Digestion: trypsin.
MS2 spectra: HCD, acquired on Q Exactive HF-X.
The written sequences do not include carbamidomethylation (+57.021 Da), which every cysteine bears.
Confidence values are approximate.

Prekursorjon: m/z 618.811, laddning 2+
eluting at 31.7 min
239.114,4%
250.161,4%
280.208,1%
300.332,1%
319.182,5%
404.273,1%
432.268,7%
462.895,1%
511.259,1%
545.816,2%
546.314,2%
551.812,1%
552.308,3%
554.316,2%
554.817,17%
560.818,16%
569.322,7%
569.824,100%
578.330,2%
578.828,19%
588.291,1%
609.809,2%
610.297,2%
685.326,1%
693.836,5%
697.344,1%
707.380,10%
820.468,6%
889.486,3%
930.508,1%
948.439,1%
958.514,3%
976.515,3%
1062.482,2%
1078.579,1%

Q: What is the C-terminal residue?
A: Arginine, i.e. R.

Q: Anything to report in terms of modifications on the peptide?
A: Yes, it carries a heavy SILAC label on R1, phosphorylation on S3 and a heavy SILAC label on R10.

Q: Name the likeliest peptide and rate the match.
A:
  R(+6)SS(ph)LPVSNER(+6): good, 95%

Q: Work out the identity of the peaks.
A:
250.161  b2
319.182  b3-H3PO4
432.268  b4-H3PO4
511.259  y4
569.824  prec-H3PO4^2
609.809  prec-H2O^2
610.297  prec-NH3^2
707.380  y6
820.468  y7
889.486  y8-H3PO4
958.514  b9-H3PO4
976.515  y9-H3PO4

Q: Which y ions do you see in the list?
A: y4, y6 and y7.